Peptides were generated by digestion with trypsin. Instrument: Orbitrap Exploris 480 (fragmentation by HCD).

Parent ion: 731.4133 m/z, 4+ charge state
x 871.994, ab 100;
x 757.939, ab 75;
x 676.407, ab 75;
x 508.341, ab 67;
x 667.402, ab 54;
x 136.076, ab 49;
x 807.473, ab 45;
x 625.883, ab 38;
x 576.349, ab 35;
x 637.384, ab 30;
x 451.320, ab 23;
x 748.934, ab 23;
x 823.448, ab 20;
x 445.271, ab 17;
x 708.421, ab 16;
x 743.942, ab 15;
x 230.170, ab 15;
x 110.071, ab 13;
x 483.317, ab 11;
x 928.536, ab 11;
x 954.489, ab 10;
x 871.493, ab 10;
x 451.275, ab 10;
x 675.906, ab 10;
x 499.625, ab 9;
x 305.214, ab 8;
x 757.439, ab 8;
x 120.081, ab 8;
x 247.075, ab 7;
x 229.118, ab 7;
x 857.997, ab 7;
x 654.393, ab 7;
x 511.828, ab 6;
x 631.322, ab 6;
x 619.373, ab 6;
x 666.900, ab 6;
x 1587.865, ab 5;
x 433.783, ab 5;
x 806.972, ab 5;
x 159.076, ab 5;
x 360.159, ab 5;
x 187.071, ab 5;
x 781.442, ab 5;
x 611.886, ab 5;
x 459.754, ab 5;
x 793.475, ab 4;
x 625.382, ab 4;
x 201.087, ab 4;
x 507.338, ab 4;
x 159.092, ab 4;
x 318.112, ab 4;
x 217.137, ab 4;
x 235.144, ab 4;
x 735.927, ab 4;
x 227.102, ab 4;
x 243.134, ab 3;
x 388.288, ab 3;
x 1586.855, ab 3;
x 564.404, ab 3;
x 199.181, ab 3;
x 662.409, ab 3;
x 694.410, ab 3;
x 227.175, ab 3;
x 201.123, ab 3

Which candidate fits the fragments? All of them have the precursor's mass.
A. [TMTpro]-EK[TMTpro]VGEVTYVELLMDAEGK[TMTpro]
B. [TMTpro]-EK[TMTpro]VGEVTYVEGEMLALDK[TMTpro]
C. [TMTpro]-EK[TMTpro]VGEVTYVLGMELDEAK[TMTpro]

Answer: A ([TMTpro]-EK[TMTpro]VGEVTYVELLMDAEGK[TMTpro]). How many b and y ions does each candidate match? 16 for A, 10 for B and 9 for C.

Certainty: very strong
Assignments:
136.076,immonium Y
159.076,internal GE-CO
187.071,internal GE
199.181,internal LL-CO
201.087,internal AE
201.123,internal VT
227.175,internal LL
229.118,internal EV
243.134,internal EL
247.075,internal MD
305.214,tag ion
318.112,internal MDA
360.159,internal LMD
433.783,b2++
451.320,y1+
483.317,b3++
508.341,y2+
511.828,b4++
576.349,b5++
619.373,y3-H2O+
625.883,b6++
637.384,y3+
667.402,b7-H2O++
676.407,b7++
708.421,y4+
748.934,b8-H2O++
757.939,b8++
807.473,b9++
823.448,y5+
871.994,b10++
928.536,b11++
954.489,y6+